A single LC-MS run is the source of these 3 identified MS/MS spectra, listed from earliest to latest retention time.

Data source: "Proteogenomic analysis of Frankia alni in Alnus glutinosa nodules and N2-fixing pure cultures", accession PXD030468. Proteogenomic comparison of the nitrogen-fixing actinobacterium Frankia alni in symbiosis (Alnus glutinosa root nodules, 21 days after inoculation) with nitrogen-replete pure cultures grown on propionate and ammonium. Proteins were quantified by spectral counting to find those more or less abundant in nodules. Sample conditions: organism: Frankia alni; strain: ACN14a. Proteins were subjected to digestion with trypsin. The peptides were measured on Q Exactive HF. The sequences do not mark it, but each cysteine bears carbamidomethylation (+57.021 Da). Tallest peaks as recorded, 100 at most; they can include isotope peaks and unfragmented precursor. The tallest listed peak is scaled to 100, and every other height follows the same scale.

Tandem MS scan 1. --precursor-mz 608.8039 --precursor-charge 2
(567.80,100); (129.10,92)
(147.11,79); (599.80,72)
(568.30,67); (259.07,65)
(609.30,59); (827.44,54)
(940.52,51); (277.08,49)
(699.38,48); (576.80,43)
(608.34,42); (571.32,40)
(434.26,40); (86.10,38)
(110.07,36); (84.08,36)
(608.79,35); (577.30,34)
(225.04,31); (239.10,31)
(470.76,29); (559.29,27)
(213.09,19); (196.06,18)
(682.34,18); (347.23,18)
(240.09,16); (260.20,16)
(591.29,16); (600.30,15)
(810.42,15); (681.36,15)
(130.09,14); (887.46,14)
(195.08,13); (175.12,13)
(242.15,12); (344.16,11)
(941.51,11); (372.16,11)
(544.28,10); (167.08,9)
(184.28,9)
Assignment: EM[Oxidation]LQQHSSLK (very high)
Mods: oxidation on M2
Explained intensity: 63%
Identified fragments:
y1-18 129.10
y1 147.11
precursor-18^2+ 599.80
b2-18 259.07
y7 827.44
y8 940.52
b2 277.08
y6 699.38
precursor-64^2+ 576.80
y5 571.32
y4 434.26
imm. L/I 86.10
imm. H 110.07
imm. K-17 84.08
y8^2+ 470.76
b2-64 213.09
y6-17 682.34
y3 347.23
y2 260.20
precursor-18^2+ iso1 600.30
y7-17 810.42
y6-18 681.36
y1-17 130.09
internal LQ 242.15
b3-18 372.16
y9^2+ 544.28

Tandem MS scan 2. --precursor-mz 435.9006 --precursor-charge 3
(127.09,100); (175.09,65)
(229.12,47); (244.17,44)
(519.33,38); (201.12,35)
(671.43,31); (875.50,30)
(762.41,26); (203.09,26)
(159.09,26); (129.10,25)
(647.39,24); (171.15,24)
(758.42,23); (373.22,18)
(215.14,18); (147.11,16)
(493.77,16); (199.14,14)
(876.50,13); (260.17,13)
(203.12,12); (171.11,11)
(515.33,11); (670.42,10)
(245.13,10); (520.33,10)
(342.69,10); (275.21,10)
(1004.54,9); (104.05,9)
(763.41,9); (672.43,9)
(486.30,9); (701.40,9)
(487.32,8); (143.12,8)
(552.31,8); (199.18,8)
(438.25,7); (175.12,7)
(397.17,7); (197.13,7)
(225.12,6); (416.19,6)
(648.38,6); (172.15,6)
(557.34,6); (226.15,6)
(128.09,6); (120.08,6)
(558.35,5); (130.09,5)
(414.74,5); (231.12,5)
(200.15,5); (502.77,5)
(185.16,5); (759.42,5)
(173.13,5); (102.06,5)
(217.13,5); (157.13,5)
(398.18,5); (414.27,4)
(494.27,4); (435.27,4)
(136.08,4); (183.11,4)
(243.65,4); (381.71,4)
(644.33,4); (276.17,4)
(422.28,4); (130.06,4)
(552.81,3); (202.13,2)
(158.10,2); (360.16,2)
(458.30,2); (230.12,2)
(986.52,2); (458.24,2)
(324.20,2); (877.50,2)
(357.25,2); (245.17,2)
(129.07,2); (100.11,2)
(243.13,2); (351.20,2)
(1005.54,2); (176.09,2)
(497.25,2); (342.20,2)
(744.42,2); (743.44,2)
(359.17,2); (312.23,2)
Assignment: AMVELDGAPFKK (very high)
Mods: none
Explained intensity: 40%
Identified fragments:
a2 175.09
y4 519.33
y8 875.50
y7 762.41
b2 203.09
y1-18 129.10
y6 647.39
internal PFK 373.22
y1 147.11
y9-18^2+ 493.77
y8 iso1 876.50
y4^2+ 260.17
y4 iso1 520.33
y2 275.21
y9 1004.54
imm. M 104.05
y7 iso1 763.41
y10^2+ 552.31
y8^2+ 438.25
y6 iso1 648.38
imm. F 120.08
y1-17 130.09
y9^2+ 502.77
imm. E 102.06
y9-18^2+ iso1 494.27
y7^2+ 381.71
y3 422.28
y10^2+ iso1 552.81
y9-18 986.52
y6^2+ 324.20
y8 iso2 877.50
y9 iso1 1005.54
a2 iso1 176.09
internal VEL 342.20

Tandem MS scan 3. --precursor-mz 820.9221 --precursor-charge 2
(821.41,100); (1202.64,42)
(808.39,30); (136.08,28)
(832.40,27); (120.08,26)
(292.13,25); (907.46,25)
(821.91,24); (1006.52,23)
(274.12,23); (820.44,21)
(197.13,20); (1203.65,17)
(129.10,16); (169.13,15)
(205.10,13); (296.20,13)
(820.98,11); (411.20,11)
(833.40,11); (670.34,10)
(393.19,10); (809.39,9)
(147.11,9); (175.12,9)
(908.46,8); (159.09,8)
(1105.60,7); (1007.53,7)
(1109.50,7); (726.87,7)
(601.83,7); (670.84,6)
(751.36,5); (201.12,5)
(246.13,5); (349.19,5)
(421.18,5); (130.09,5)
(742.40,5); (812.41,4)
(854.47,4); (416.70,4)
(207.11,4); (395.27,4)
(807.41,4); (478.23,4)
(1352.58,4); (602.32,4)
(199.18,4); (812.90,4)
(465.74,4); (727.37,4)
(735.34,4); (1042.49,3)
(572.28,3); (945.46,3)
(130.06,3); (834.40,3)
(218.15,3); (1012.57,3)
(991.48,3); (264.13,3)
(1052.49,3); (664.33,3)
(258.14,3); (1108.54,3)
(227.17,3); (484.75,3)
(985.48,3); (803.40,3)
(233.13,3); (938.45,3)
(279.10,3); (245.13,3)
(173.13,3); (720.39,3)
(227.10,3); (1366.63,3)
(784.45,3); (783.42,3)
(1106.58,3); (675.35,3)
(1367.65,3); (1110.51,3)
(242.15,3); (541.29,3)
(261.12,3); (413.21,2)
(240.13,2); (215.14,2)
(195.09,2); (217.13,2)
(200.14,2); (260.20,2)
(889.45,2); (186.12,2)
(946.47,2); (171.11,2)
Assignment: FGSFPVVVGSSVEMAK (very high)
Mods: none
Explained intensity: 47%
Identified fragments:
y12 1202.64
y8 808.39
imm. F 120.08
b3 292.13
y9 907.46
y10 1006.52
b3-18 274.12
internal PV 197.13
y12 iso1 1203.65
y1-18 129.10
internal PV-28 169.13
b2 205.10
internal PVV 296.20
y8 iso1 809.39
y1 147.11
y9 iso1 908.46
y11 1105.60
y10 iso1 1007.53
y12^2+ 601.83
y7 751.36
y2-17 201.12
y3 349.19
b4-18 421.18
y1-17 130.09
precursor-17^2+ 812.41
internal PVVV 395.27
y4 478.23
y12^2+ iso1 602.32
y2 218.15
a3 264.13
y6 664.33
internal FP 245.13
y13^2+ 675.35
internal FP-28 217.13
y2-18 200.14
y9-18 889.45